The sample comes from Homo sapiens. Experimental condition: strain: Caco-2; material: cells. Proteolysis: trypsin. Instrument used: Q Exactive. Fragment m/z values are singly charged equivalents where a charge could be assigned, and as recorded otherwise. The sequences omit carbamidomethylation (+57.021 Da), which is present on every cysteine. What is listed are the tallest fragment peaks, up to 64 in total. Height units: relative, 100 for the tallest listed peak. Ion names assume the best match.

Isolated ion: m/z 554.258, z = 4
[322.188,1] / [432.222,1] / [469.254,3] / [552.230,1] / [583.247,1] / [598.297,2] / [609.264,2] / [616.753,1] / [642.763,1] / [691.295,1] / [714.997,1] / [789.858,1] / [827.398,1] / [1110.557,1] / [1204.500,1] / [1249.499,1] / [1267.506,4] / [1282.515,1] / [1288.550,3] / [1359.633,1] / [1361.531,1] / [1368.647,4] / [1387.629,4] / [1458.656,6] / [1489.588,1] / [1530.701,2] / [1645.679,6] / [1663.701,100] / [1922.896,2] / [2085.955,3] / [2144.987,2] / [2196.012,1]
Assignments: 322.188: y2; 469.254: y3; 598.297: y4; 714.997: y19(3+); 827.398: y7; 1249.499: y11-H2O; 1267.506: y11; 1288.550: b12; 1359.633: a13; 1387.629: b13; 1458.656: b14; 1922.896: y17; 2085.955: y18
ID: AGYTDKVVIGMDVAASEFFR with a calcium ion in place of two protons (+37.947 Da) (unlocalised)
Match confidence: 90%
Other possibilities: none close
From protein: Alpha-enolase (ENO1, P06733) | Protein positions: 234-253 | Measured neutral mass: 2213.003 Da